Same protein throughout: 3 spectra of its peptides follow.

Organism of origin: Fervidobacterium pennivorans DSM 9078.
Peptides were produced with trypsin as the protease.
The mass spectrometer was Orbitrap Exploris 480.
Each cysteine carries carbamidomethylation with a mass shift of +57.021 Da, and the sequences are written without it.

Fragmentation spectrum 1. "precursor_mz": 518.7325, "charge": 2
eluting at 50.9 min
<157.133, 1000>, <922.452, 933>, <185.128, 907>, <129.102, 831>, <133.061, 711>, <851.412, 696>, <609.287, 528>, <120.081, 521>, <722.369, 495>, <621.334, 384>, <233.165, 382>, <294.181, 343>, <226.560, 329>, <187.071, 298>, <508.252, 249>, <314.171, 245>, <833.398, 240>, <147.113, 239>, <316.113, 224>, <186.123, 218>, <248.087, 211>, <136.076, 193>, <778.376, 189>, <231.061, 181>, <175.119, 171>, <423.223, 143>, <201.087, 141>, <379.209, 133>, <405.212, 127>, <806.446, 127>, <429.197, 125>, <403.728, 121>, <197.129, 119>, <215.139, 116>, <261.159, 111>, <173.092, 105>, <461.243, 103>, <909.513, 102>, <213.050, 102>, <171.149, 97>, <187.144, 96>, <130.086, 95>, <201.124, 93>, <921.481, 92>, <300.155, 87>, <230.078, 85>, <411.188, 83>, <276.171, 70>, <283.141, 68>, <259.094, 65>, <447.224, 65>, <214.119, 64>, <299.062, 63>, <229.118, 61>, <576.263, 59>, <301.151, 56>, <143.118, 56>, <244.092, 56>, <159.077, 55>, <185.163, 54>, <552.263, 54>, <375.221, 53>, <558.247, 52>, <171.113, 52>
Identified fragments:
y1+ 133.061
y2+ 248.087
b2+ 261.159
b4+ 447.224
b5+ 576.263
y2-H2O+ 230.078
y2-NH3+ 231.061
b5-H2O+ 558.247
a2+ 233.165
imm(F) 120.081
Peptide matches:
1) FLGEENVDN (prob. 0.98)

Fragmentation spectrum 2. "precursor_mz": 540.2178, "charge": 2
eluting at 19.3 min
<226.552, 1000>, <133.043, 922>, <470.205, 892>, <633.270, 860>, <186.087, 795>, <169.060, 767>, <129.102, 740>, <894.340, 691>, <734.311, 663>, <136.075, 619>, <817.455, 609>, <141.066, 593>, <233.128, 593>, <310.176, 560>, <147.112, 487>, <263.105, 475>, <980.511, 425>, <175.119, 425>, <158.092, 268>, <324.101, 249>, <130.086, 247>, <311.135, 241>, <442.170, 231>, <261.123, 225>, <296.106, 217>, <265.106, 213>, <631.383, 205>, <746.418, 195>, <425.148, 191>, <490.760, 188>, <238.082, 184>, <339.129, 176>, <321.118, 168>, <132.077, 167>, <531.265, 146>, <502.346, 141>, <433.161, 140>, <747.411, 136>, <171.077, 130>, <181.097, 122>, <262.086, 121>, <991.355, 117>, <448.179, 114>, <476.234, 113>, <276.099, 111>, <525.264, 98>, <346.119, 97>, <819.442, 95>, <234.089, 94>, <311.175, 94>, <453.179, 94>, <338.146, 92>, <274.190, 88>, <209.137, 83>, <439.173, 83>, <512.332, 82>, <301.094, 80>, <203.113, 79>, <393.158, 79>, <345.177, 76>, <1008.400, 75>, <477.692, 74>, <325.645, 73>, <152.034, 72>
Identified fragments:
y1+ 147.112
y2+ 310.176
y3+ 470.205
y4+ 633.270
y5+ 734.311
y6+ 894.340
y7+ 1008.400
b2+ 186.087
b3+ 346.119
y1-H2O+ 129.102
y1-NH3+ 130.086
y3-NH3+ 453.179
y7-NH3+ 991.355
b2-NH3+ 169.060
a2+ 158.092
int CTY 425.148
imm(C(cam)) 133.043
imm(Y) 136.075
Peptide matches:
1) ANCTYCYK (prob. 0.99)

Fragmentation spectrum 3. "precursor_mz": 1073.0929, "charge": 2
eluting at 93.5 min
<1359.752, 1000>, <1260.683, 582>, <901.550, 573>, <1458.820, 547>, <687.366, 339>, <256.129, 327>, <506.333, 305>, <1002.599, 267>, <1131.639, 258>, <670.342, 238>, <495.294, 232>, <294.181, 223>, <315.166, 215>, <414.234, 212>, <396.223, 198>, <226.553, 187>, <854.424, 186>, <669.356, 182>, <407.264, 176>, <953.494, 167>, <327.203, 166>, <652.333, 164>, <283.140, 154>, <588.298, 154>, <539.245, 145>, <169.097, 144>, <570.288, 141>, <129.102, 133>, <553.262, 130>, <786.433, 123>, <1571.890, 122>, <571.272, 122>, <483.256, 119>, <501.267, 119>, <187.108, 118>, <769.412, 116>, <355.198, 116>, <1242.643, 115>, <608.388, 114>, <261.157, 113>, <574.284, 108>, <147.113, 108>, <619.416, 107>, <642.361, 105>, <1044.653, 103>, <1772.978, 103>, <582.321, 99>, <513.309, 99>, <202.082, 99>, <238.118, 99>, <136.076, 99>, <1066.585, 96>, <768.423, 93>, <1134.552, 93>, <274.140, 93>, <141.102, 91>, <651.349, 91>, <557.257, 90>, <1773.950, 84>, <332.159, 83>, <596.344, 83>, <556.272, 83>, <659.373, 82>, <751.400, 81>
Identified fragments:
y1+ 147.113
y2+ 294.181
y3+ 407.264
y4+ 506.333
y5+ 619.416
y8+ 901.550
y9+ 1002.599
y10+ 1131.639
y11+ 1260.683
y12+ 1359.752
y13+ 1458.820
y14+ 1571.890
y16+ 1772.978
b2+ 187.108
b3+ 274.140
b6+ 574.284
b7+ 687.366
b8+ 786.433
y1-H2O+ 129.102
b2-H2O+ 169.097
b3-H2O+ 256.129
b4-H2O+ 355.198
b6-H2O+ 556.272
b6-NH3+ 557.257
b7-H2O+ 669.356
b7-NH3+ 670.342
b8-H2O+ 768.423
b8-NH3+ 769.412
a7+ 659.373
int SN 202.082
int PNA 283.140
int SNL 315.166
int NLV 327.203
int PNAI 396.223
int VSNL 414.234
int PNAIV 495.294
Peptide matches:
1) VSSVSNLVVEETPNAIVIFK (prob. 0.99)

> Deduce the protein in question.
Iron only hydrogenase large subunit (Ferpe_0857, H9UBS8).

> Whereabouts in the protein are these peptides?
ANCTYCYK (25-32), VSSVSNLVVEETPNAIVIFK (422-441), FLGEENVDN (566-574).

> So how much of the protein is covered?
37 out of 574 residues (6%).